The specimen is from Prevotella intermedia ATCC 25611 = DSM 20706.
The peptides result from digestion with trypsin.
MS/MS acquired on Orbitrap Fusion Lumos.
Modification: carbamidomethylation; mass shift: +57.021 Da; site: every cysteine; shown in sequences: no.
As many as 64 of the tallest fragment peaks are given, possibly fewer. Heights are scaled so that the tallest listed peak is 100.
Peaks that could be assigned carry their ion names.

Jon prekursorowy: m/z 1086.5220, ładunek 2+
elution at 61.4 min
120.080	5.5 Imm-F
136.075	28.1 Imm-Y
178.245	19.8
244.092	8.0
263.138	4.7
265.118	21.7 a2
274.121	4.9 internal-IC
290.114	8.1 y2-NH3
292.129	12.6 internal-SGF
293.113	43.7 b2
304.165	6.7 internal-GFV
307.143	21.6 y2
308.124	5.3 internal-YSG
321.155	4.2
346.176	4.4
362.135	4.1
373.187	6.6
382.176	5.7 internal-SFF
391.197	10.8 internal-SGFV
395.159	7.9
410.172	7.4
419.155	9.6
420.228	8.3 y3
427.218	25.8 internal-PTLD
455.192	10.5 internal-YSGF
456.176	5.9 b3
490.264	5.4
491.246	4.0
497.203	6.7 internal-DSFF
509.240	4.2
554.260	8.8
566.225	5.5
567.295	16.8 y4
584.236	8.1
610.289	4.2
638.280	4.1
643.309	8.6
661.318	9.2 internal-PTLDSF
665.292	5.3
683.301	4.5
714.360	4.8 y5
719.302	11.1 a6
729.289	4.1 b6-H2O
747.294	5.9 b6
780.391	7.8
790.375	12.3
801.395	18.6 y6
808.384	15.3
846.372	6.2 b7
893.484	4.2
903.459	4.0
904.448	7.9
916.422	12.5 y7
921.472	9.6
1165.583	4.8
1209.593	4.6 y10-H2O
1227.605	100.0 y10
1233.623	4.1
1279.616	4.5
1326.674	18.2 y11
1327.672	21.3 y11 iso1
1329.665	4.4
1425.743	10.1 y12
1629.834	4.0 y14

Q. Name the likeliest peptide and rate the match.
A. {"YEYSGFVVPTLDSFFICK": 0.99}